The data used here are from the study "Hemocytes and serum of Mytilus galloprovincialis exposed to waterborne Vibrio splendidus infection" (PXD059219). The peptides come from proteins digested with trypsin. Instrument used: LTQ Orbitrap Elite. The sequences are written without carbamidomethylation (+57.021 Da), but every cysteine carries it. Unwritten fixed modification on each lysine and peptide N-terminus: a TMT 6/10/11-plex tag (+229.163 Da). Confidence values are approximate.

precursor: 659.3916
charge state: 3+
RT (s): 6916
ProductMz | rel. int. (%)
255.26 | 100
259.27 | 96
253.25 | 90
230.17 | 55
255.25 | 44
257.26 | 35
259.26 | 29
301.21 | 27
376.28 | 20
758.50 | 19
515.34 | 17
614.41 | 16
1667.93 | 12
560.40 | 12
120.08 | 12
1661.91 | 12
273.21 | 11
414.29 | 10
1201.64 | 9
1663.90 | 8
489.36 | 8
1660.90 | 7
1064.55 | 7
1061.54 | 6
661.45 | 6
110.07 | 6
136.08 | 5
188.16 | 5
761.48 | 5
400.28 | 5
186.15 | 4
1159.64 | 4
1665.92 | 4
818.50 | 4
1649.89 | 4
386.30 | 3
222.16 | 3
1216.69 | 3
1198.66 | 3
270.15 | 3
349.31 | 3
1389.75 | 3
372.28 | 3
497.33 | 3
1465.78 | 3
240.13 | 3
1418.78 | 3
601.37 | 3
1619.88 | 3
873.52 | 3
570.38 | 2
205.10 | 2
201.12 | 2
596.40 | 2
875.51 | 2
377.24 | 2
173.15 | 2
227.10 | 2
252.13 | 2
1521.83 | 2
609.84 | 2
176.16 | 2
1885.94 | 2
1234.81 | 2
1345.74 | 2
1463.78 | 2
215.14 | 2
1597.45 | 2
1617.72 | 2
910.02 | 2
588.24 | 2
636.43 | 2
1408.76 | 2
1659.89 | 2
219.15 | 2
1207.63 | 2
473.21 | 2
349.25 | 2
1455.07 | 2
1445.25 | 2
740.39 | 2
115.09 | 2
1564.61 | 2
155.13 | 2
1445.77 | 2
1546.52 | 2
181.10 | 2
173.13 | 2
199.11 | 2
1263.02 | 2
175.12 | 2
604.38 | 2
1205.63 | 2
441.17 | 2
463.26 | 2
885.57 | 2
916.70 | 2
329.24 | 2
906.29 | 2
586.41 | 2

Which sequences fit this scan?
AITVFGERDPTAIK
Match confidence: 0.99

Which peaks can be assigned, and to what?
immonium F = 120.08; tag ion = 230.17; int. PTA-H2O = 252.13; int. PTA = 270.15; a1 = 273.21; b1 = 301.21; y1 = 376.28; a2 = 386.30; b2 = 414.29; y2 = 489.36; b3-H2O = 497.33; b3 = 515.34; y3 = 560.40; a4 = 586.41; b4-H2O = 596.40; b9++ = 609.84; b4 = 614.41; y4 = 661.45; y5 = 758.50; b5 = 761.48; b6 = 818.50; y6 = 873.52; y9-NH3 = 1198.66; b9-NH3 = 1201.64; y10-NH3 = 1345.74